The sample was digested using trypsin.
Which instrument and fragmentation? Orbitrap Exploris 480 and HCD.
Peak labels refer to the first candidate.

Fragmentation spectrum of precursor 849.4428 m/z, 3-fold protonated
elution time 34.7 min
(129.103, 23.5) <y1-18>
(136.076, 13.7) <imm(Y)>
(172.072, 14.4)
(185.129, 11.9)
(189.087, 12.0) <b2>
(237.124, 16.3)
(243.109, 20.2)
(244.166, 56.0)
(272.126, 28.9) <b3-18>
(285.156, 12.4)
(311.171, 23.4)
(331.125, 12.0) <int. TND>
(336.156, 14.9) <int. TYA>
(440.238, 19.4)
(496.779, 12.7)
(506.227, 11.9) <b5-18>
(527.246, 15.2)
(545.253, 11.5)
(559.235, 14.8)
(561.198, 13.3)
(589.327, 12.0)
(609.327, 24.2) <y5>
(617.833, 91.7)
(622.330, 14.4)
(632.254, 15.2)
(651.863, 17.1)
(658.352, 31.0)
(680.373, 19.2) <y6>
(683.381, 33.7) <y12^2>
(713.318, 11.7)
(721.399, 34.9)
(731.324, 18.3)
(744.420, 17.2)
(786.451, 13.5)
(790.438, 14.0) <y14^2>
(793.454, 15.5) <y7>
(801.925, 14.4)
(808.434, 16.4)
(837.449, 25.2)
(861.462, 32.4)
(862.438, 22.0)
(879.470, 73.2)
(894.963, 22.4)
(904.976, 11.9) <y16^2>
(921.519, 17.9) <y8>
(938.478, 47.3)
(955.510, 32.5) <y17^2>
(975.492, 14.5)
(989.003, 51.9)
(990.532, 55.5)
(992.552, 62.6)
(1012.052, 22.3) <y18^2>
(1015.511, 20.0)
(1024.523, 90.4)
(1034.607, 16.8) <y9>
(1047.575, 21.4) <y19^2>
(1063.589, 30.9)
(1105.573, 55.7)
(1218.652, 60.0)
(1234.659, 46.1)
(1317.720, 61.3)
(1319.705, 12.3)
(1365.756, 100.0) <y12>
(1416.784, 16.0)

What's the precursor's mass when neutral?
2545.307 Da; that is (m/z − 1.00728) times 3.

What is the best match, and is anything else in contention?
TSTYALTNDTLPYALQIANKGYK
Conf.: almost certain
Other contenders: n/a

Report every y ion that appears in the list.
y5, y6, y7, y8, y9, y12, y14, y16, y17, y18 and y19.

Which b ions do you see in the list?
b2.

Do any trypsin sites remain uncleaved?
The count is 1, after K20.

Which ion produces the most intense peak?
At m/z 1365.756: y12, corresponding to the last 12 residues (PYALQIANKGYK), charge 1+.